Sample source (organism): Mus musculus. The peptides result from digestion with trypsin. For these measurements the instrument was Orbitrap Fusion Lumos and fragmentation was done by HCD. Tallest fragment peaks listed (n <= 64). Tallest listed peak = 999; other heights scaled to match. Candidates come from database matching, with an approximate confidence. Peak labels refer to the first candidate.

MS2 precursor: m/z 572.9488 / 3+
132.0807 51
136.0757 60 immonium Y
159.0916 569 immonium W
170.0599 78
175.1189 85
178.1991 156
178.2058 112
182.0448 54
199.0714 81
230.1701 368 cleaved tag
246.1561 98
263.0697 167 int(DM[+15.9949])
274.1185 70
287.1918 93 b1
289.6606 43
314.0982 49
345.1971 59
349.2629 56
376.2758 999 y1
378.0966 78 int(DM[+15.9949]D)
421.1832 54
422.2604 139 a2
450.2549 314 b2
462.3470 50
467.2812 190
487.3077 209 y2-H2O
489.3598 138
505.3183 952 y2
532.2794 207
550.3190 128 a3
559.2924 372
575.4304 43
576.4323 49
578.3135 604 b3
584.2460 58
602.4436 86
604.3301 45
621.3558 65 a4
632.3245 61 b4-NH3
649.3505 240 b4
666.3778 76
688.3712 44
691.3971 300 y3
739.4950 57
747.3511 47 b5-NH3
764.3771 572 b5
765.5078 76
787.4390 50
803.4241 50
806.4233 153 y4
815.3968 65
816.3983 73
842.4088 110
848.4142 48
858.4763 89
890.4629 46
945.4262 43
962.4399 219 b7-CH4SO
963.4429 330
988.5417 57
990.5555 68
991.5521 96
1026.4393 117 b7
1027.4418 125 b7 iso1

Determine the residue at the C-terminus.
Lysine, K.

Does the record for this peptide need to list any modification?
The answer is yes: a TMT 6/10/11-plex tag on the N-terminus, oxidation on M6 and a TMT 6/10/11-plex tag on K10.

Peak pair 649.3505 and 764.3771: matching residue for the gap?
The gap equals 115.0266 and corresponds to aspartate (D), which has a residue mass of 115.0269.

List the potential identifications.
- [+229.1629]-GYQADM[+15.9949]DWEK[+229.1629] (99%)